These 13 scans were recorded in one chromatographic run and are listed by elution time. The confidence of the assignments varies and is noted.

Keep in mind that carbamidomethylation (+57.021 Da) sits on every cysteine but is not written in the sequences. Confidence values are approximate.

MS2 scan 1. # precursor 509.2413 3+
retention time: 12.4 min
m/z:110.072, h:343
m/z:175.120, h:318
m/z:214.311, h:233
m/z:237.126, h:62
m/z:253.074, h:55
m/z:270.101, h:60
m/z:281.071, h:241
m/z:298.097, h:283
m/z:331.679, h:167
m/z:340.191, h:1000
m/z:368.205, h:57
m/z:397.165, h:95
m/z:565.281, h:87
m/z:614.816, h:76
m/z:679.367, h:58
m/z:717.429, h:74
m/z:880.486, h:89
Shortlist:
1. CHVTYADPNRHR [90%]
Interpreted peaks: 110.072 is immonium H | 175.120 is y1 | 270.101 is a2 | 298.097 is b2 | 331.679 is y5-NH3(2+) | 340.191 is y5(2+) | 368.205 is internal PNR | 397.165 is b3 | 565.281 is y9(2+) | 614.816 is y10(2+)

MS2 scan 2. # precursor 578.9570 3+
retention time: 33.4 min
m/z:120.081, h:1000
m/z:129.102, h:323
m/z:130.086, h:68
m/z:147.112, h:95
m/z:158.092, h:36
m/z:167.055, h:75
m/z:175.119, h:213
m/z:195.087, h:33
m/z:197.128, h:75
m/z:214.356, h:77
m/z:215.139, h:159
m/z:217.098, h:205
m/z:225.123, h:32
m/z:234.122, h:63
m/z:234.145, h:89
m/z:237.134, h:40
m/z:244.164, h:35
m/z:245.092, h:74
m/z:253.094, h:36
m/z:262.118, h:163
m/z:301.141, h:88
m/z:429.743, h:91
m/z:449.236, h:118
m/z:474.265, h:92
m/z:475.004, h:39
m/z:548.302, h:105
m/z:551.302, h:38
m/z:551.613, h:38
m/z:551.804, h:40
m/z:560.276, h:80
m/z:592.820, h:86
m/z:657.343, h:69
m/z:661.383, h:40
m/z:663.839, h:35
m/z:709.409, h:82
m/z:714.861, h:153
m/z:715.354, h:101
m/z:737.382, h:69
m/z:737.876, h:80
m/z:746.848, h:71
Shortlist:
1. FNFGNDHNKIVTNSK [99%]
Interpreted peaks: 120.081 is immonium F | 129.102 is y1-H2O | 130.086 is y1-NH3 | 147.112 is y1 | 225.123 is y4(2+) | 234.122 is a2 | 234.145 is y2 | 245.092 is b2-NH3 | 253.094 is internal DH | 262.118 is b2 | 449.236 is y4 | 548.302 is y5 | 661.383 is y6 | 663.839 is y12(2+) | 737.382 is y13(2+)

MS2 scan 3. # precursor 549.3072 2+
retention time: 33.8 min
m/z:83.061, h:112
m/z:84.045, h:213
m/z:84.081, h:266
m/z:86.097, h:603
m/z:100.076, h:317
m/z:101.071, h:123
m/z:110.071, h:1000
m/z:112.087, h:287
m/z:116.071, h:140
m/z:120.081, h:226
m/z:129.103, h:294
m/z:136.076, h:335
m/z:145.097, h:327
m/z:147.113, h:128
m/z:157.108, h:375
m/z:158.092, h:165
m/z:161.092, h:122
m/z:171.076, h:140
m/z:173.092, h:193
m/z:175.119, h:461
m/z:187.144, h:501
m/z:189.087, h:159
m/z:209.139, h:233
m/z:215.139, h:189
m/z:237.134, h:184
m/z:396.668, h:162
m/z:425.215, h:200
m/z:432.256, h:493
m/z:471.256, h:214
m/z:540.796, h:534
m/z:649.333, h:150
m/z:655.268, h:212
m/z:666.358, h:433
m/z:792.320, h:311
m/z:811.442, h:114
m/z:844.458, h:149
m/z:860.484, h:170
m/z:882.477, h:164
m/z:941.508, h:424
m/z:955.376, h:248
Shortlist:
1. RPPSLDISGR [90%]
Interpreted peaks: 86.097 is immonium L/I | 112.087 is immonium R-NH3 | 157.108 is y1-H2O | 158.092 is y1-NH3 | 175.119 is y1 | 237.134 is b2-NH3 | 432.256 is y4 | 471.256 is y9(2+) | 540.796 is p-NH3(2+) | 649.333 is b6-NH3 | 666.358 is b6 | 844.458 is y8 | 941.508 is y9

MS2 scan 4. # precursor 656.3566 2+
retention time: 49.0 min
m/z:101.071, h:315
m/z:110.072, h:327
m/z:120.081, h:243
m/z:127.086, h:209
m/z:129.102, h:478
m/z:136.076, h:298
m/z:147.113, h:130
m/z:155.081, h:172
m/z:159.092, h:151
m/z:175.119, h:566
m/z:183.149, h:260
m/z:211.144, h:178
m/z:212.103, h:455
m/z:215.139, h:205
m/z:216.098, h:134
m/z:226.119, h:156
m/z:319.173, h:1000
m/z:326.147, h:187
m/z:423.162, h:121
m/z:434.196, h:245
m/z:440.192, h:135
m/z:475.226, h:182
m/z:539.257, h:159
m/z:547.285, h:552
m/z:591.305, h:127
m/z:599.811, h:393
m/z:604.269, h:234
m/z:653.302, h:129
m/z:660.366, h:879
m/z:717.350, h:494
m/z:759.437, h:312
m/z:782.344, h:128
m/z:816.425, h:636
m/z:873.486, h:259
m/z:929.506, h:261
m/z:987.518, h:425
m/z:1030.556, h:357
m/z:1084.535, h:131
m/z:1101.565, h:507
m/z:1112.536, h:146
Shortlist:
1. LPNNNVILDGSR [99%]
Interpreted peaks: 175.119 is y1 | 183.149 is a2 | 211.144 is b2 | 212.103 is internal PN | 319.173 is y3 | 326.147 is internal PNN | 434.196 is y4 | 440.192 is internal PNNN | 539.257 is internal PNNNV | 547.285 is y5 | 591.305 is y11-NH3(2+) | 599.811 is y11(2+) | 660.366 is y6 | 759.437 is y7 | 873.486 is y8 | 987.518 is y9 | 1084.535 is y10-NH3 | 1101.565 is y10

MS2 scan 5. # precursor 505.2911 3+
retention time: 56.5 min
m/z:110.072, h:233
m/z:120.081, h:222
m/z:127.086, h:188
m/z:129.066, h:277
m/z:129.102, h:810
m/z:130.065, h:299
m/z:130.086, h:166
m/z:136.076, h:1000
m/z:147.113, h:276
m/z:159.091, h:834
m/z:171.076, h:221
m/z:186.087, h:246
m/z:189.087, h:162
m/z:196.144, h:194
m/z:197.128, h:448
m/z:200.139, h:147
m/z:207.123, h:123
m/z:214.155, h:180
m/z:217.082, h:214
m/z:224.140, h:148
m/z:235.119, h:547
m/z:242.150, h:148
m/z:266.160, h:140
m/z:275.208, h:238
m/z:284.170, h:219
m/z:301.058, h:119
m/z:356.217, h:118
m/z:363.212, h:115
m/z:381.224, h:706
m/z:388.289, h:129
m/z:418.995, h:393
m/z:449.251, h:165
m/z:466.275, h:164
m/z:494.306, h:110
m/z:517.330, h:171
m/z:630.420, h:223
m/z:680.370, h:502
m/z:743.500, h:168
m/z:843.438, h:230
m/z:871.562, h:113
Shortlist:
1. TDGQLQQLLEKIK [90%]
Interpreted peaks: 129.102 is y1-H2O | 130.086 is y1-NH3 | 147.113 is y1 | 189.087 is a2 | 217.082 is b2 | 388.289 is y3 | 517.330 is y4 | 630.420 is y5 | 743.500 is y6 | 871.562 is y7

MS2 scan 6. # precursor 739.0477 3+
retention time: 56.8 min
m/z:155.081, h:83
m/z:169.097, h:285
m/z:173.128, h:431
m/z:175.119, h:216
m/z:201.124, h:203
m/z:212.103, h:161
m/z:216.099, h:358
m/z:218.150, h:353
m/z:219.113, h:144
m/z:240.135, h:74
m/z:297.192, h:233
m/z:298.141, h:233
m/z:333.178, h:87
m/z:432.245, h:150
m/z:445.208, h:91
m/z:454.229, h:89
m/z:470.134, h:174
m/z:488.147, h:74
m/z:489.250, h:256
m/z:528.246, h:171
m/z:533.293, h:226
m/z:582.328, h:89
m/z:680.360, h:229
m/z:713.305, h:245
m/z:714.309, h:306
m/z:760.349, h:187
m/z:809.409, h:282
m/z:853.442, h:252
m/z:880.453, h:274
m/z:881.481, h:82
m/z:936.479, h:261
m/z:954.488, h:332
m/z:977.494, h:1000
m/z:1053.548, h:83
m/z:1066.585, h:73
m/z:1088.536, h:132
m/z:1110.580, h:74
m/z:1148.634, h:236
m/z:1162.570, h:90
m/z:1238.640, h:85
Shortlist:
1. GPGLEKDGVTVGQPAEFTVDAK [99%]
Interpreted peaks: 155.081 is b2 | 169.097 is internal PA | 201.124 is y2-NH3 | 212.103 is b3 | 218.150 is y2 | 298.141 is internal PAE | 333.178 is y3 | 432.245 is y4 | 445.208 is internal PAEF | 454.229 is b5 | 489.250 is y9(2+) | 533.293 is y5 | 582.328 is b6 | 680.360 is y6 | 809.409 is y7 | 853.442 is b9 | 936.479 is b10-H2O | 954.488 is b10 | 977.494 is y9 | 1053.548 is b11 | 1088.536 is y10-NH3 | 1110.580 is b12 | 1162.570 is y11 | 1238.640 is b13

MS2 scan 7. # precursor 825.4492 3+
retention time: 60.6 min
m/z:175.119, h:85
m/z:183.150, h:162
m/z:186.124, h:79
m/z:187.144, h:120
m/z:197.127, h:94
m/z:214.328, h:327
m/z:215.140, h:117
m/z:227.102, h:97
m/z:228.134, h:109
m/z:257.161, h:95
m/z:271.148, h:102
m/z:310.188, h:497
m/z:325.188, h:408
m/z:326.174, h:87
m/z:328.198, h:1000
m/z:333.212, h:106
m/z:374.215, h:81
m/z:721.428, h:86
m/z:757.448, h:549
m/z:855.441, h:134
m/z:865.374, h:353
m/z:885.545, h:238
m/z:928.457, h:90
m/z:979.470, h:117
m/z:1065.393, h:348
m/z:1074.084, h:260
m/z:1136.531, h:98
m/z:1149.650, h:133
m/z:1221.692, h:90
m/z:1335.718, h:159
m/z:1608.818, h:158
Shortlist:
1. AGKAPLNITCIDATYKPVEVSVK [90%]
Interpreted peaks: 186.124 is internal GK | 187.144 is internal IT-CO | 197.127 is internal PV | 215.140 is internal IT | 228.134 is internal LN | 257.161 is b3 | 310.188 is b4-H2O | 325.188 is internal PLN | 328.198 is b4 | 333.212 is y3 | 757.448 is y7 | 855.441 is y15(2+) | 885.545 is y8 | 1074.084 is y19(2+) | 1149.650 is y10 | 1335.718 is y12 | 1608.818 is y14

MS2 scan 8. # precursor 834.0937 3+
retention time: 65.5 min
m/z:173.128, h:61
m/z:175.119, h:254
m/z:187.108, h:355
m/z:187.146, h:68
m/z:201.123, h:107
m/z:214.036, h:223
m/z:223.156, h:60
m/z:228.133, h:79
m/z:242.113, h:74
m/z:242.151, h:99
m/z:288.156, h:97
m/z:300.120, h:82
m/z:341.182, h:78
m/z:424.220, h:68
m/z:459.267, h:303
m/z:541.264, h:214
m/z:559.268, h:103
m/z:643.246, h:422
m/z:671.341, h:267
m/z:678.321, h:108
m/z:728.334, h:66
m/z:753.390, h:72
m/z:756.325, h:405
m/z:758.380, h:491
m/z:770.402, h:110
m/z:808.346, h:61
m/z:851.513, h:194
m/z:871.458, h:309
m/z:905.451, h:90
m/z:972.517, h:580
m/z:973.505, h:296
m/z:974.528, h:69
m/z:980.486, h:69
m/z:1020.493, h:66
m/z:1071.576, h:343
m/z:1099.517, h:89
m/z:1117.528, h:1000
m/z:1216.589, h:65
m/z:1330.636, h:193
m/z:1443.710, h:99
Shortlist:
1. SVTPGSVTSIQINVPDNLHSGSYK [90%]
Interpreted peaks: 187.108 is b2 | 242.113 is internal PGS | 288.156 is b3 | 341.182 is internal PGSV | 424.220 is b5-H2O | 541.264 is y5 | 559.268 is y10(2+) | 678.321 is y6 | 905.451 is y8 | 1099.517 is y10-H2O | 1117.528 is y10 | 1216.589 is y11 | 1330.636 is y12 | 1443.710 is y13

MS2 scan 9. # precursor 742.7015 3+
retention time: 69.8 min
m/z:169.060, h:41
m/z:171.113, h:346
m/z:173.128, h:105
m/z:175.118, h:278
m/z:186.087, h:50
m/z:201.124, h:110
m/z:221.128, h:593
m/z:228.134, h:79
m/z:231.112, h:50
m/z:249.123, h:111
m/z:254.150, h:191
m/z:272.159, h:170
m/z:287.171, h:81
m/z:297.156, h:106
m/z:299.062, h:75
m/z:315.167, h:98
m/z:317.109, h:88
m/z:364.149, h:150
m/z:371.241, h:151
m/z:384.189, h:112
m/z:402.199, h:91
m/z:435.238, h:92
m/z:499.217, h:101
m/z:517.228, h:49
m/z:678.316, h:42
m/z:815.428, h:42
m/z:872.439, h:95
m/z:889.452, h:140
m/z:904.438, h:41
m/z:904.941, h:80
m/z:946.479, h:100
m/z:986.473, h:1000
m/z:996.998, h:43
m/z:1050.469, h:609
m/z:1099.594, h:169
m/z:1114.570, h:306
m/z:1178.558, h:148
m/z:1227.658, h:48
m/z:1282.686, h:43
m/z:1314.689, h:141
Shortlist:
1. GITFDSGGISIKPSANMDLM(ox)R [80%]
2. GITFDSGGISIKPSANM(ox)DLMR [10%]
Interpreted peaks, taking the likeliest candidate: 171.113 is b2 | 175.118 is y1 | 228.134 is internal GGI | 254.150 is b3-H2O | 272.159 is b3 | 315.167 is internal SGGI | 317.109 is internal DSGG | 364.149 is internal TFD | 371.241 is y3-CH4SO | 435.238 is y3 | 517.228 is y9-NH3(2+) | 872.439 is y17-CH4SO(2+) | 904.438 is y17(2+) | 904.941 is y17(2+) 13C | 986.473 is y9-CH4SO | 1050.469 is y9 | 1114.570 is y10-CH4SO | 1178.558 is y10 | 1314.689 is y12-CH4SO

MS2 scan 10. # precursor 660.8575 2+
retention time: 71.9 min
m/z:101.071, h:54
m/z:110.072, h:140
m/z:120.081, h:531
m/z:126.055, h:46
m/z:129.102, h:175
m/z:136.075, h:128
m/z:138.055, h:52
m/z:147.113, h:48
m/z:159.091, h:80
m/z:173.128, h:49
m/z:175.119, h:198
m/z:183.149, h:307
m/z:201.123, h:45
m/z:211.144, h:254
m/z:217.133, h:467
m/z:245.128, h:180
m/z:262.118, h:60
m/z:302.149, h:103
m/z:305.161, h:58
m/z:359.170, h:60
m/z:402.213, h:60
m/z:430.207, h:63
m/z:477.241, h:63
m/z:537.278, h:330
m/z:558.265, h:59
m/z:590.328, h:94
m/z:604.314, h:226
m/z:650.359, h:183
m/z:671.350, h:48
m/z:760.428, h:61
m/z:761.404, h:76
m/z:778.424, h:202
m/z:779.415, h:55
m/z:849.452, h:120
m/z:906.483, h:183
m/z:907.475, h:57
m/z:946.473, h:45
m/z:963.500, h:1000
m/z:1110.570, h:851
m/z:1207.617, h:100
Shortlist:
1. LPFGGAQIGSAFR [99%]
Interpreted peaks: 101.071 is immonium Q | 120.081 is immonium F | 175.119 is y1 | 183.149 is a2 | 211.144 is b2 | 217.133 is internal PF-CO | 245.128 is internal PF | 262.118 is internal FGG | 302.149 is internal PFG | 305.161 is y2-NH3 | 359.170 is internal PFGG | 430.207 is internal PFGGA | 537.278 is y5 | 558.265 is internal PFGGAQ | 604.314 is y12(2+) | 650.359 is y6 | 671.350 is b7 | 778.424 is y7 | 849.452 is y8 | 906.483 is y9 | 946.473 is y10-NH3 | 963.500 is y10 | 1110.570 is y11 | 1207.617 is y12

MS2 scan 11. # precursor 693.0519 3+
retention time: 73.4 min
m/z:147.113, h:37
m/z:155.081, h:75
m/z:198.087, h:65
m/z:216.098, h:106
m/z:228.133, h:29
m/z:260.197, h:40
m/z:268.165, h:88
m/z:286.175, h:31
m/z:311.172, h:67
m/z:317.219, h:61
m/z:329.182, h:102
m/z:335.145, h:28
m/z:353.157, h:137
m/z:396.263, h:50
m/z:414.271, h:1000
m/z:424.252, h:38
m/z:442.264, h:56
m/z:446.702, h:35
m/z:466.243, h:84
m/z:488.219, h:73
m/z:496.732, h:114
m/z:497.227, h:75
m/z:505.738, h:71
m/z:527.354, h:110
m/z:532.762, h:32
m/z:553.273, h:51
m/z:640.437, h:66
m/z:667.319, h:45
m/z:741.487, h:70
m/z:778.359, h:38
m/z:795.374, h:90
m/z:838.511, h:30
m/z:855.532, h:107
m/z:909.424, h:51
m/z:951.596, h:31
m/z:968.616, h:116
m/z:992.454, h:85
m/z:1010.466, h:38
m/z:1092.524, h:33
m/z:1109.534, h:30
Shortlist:
1. TNHLSNQNTVLNTLIPGLK [99%]
Interpreted peaks: 147.113 is y1 | 155.081 is internal PG | 198.087 is b2-H2O | 216.098 is b2 | 228.133 is internal LN | 260.197 is y2 | 268.165 is internal IPG | 311.172 is internal LNT-H2O | 317.219 is y3 | 329.182 is internal LNT | 335.145 is b3-H2O | 353.157 is b3 | 396.263 is y4-H2O | 414.271 is y4 | 442.264 is internal LNTL | 446.702 is b8-NH3(2+) | 466.243 is b4 | 496.732 is b9-H2O(2+) | 497.227 is b9-NH3(2+) | 505.738 is b9(2+) | 527.354 is y5 | 553.273 is b5 | 640.437 is y6 | 667.319 is b6 | 741.487 is y7 | 795.374 is b7 | 838.511 is y8-NH3 | 855.532 is y8 | 909.424 is b8 | 951.596 is y9-NH3 | 968.616 is y9 | 992.454 is b9-H2O | 1010.466 is b9 | 1109.534 is b10

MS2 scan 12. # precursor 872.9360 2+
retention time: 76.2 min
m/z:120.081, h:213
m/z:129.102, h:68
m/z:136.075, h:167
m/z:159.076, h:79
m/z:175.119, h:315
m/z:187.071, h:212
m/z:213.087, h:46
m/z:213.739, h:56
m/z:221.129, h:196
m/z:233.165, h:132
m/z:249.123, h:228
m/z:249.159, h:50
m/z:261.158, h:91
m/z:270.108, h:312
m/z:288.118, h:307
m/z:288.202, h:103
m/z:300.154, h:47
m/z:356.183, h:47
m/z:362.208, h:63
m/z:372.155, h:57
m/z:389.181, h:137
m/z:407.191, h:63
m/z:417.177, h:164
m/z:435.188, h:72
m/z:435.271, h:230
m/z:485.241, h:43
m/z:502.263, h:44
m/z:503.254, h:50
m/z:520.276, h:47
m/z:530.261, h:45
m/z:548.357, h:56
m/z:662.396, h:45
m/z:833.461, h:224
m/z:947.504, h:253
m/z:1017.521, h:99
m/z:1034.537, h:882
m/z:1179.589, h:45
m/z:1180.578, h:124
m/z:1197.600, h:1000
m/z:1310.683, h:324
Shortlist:
1. GETFLYSNGNNIFIR [99%]
Interpreted peaks: 120.081 is immonium F | 136.075 is immonium Y | 159.076 is a2 | 175.119 is y1 | 187.071 is b2 | 221.129 is internal TF-CO | 233.165 is internal FL-CO | 249.123 is internal TF | 261.158 is internal FL | 270.108 is b3-H2O | 288.118 is b3 | 288.202 is y2 | 362.208 is internal TFL | 407.191 is a4 | 417.177 is b4-H2O | 435.188 is b4 | 435.271 is y3 | 530.261 is b5-H2O | 548.357 is y4 | 662.396 is y5 | 833.461 is y7 | 947.504 is y8 | 1034.537 is y9 | 1179.589 is y10-H2O | 1180.578 is y10-NH3 | 1197.600 is y10 | 1310.683 is y11

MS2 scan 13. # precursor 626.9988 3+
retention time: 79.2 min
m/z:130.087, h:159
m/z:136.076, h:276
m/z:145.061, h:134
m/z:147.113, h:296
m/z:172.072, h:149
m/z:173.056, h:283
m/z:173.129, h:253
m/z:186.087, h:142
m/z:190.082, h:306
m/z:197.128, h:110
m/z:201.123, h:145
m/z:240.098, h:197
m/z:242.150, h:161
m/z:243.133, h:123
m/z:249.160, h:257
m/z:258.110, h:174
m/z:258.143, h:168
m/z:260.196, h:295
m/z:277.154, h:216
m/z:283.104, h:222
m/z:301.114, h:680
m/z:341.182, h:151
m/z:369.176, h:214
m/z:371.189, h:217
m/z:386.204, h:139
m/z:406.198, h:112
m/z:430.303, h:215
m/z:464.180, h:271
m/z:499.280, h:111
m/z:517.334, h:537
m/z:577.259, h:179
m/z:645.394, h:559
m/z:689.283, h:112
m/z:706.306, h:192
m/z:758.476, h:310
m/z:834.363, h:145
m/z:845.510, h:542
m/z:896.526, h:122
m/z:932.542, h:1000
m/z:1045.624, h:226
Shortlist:
1. DGQYLEQISSIQSGIIK [99%]
Interpreted peaks: 130.087 is y1-NH3 | 136.076 is immonium Y | 145.061 is a2 | 147.113 is y1 | 173.056 is b2 | 173.129 is internal IS-CO | 186.087 is internal GQ | 201.123 is internal IS | 240.098 is internal EQ-H2O | 242.150 is internal QI | 243.133 is internal LE | 249.160 is internal YL-CO | 258.110 is internal EQ | 258.143 is internal SGI | 260.196 is y2 | 277.154 is internal YL | 283.104 is b3-H2O | 301.114 is b3 | 386.204 is internal IQSG | 406.198 is internal YLE | 430.303 is y4 | 464.180 is b4 | 517.334 is y5 | 577.259 is b5 | 645.394 is y6 | 689.283 is b6-NH3 | 706.306 is b6 | 758.476 is y7 | 834.363 is b7 | 845.510 is y8 | 932.542 is y9 | 1045.624 is y10

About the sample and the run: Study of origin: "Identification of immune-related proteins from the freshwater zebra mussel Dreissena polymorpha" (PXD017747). The specimen is from Dreissena polymorpha. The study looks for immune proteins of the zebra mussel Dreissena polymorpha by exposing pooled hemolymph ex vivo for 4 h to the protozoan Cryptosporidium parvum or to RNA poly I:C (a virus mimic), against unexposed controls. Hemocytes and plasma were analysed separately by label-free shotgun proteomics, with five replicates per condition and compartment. Proteolysis: trypsin. Mass spectrometer: Q Exactive HF.